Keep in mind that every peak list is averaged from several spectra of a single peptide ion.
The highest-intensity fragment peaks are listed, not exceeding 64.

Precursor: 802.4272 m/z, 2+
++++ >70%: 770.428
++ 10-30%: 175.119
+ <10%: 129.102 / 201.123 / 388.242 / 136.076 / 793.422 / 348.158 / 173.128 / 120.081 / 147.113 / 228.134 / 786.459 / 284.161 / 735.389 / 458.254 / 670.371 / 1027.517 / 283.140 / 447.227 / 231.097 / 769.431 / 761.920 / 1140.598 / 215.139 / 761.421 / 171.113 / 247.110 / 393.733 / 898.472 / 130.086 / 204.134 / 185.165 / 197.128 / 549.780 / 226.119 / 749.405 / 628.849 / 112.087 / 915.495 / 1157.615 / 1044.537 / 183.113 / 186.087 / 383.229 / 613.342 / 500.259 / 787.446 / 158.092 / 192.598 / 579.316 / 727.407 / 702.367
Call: SLM[+15.9949]VLEEGVIEGRR
Conf.: secure, 99%
Elemental formula: C67H118N20O23S
Calculated monoisotopic mass: 1602.8399 Da
Backbone bonds with an ion: 8 of 13
Protein: Magnesium-transporting ATPase, P-type 1 (mgtA, P0ABB8)
Location: 677-690
Taxon: Escherichia coli
Order taken from the database: S1-L2, G8-E11, G12-R13
Ions assigned: 175.119 -> y1+, 388.242 -> y3+, 786.459 -> y7+, 393.733 -> y7++, 915.495 -> y8+, 458.254 -> y8++, 1044.537 -> y9+, 579.316 -> y10++, 628.849 -> y11++, 702.367 -> y12++, 201.123 -> b2+, 348.158 -> b3+, 447.227 -> b4+, 158.092 -> y1-NH3+, 500.259 -> y4-NH3+, 613.342 -> y5-NH3+, 769.431 -> y7-NH3+, 898.472 -> y8-NH3+, 1027.517 -> y9-NH3+, 1140.598 -> y10-NH3+, 670.371 -> y12-CH4SO++, 183.113 -> b2-H2O+, 284.161 -> b3-CH4SO+, 383.229 -> b4-CH4SO+, 173.128 -> a2+, 770.428 -> p-CH4SO++, 793.422 -> p-H2O++, 112.087 -> imm. R-NH3

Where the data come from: The sample is from Escherichia coli. Fragmentation = HCD.